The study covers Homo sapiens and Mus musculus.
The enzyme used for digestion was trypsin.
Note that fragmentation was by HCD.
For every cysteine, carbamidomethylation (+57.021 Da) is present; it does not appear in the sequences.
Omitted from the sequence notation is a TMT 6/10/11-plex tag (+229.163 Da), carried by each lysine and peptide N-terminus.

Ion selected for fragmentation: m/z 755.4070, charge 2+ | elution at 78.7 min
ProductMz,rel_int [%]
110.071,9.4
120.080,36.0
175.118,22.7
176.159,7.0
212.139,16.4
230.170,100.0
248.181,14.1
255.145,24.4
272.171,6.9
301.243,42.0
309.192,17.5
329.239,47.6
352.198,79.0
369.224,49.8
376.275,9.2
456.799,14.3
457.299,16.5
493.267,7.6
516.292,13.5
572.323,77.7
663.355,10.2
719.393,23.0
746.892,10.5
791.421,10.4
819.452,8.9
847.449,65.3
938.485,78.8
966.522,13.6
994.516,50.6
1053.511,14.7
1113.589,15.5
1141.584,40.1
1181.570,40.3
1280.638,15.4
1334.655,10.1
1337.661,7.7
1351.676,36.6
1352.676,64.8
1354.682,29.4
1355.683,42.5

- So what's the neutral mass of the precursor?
  1508.799 Da, calculated as (m/z − 1.00728) × 2.

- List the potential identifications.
  VQDFQFFPPR
Reliability: very strong, 99%
Other possibilities: none close

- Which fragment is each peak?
  - imm F, 120.080
- y1+, 175.118
- whole tag, 230.170
- y2-NH3+, 255.145
- y2+, 272.171
- a1+, 301.243
- b1+, 329.239
- y3-NH3+, 352.198
- y3+, 369.224
- b2+, 457.299
- y4+, 516.292
- b3+, 572.323
- y5+, 663.355
- b4+, 719.393
- precursor-NH3++, 746.892
- y6+, 791.421
- a5+, 819.452
- b5+, 847.449
- y7+, 938.485
- a6+, 966.522
- b6+, 994.516
- y8+, 1053.511
- a7+, 1113.589
- b7+, 1141.584
- y9+, 1181.570

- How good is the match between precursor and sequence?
  The m/z calculates to 755.4062, so the error is +1.0 ppm.

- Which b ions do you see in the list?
  b1, b2, b3, b4, b5, b6 and b7.

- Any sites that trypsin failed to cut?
  Zero missed sites.

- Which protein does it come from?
  SWI/SNF-related matrix-associated actin-dependent regulator of chromatin subfamily A member 5 (SMARCA5, O60264, Homo sapiens), residues 771 to 780; it is shared, with other genes numbering 3.